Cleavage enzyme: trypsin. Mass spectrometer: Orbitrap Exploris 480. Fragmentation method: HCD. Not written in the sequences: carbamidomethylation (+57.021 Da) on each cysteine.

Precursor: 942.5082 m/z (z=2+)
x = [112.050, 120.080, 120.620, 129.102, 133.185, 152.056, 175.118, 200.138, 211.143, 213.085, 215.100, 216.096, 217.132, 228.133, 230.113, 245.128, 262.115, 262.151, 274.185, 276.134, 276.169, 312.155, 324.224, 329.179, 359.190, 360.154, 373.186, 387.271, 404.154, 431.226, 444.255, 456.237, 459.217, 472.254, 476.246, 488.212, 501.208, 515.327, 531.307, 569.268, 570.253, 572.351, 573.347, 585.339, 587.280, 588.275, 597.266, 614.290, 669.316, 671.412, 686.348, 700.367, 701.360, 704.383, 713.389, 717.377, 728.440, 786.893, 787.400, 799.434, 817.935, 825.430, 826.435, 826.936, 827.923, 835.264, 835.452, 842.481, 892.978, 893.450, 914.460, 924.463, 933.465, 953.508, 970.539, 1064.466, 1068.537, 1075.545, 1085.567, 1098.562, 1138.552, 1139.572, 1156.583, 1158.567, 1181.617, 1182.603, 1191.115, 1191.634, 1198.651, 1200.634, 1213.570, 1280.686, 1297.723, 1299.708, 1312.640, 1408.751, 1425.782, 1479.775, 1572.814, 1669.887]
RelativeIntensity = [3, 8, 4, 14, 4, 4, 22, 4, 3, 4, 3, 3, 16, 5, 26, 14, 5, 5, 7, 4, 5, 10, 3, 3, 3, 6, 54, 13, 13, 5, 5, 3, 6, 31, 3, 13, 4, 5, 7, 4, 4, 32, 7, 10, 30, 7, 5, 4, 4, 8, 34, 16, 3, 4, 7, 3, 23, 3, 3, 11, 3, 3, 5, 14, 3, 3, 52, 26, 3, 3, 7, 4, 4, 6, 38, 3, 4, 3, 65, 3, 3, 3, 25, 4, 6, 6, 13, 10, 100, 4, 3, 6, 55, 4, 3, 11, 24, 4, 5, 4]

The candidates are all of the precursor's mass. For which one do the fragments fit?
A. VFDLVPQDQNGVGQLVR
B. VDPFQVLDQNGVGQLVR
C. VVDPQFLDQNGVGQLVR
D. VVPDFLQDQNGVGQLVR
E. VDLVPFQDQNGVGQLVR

Candidate B, VDPFQVLDQNGVGQLVR. Matches (b and y ions) = 16 for A, 26 for B, 18 for C, 16 for D and 19 for E.

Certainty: 90%
Fragment assignments:
175.118	y1
274.185	y2
387.271	y3
515.327	y4
572.351	y5
671.412	y6
728.440	y7
842.481	y8
970.539	y9
1085.567	y10
1198.651	y11
1297.723	y12
1425.782	y13
713.389	y13(2+)
1669.887	y15
835.452	y15(2+)
892.978	y16(2+)
215.100	b2
312.155	b3
459.217	b4
587.280	b5
686.348	b6
799.434	b7
914.460	b8
1213.570	b11
1312.640	b12
953.508	y9-17
1068.537	y10-17
1181.617	y11-17
1280.686	y12-17
1408.751	y13-17
704.383	y13-18(2+)
826.435	y15-18(2+)
826.936	y15-17(2+)
569.268	b5-18
570.253	b5-17
669.316	b6-17
1138.552	b10-18
431.226	a4
200.138	int. QV-28
213.085	int. DP
217.132	int. PF-28
228.133	int. QV
245.128	int. PF
276.134	int. FQ
360.154	int. DPF
373.186	int. PFQ
472.254	int. PFQV
488.212	int. DPFQ
585.339	int. PFQVL
700.367	int. PFQVLD
120.080	immonium F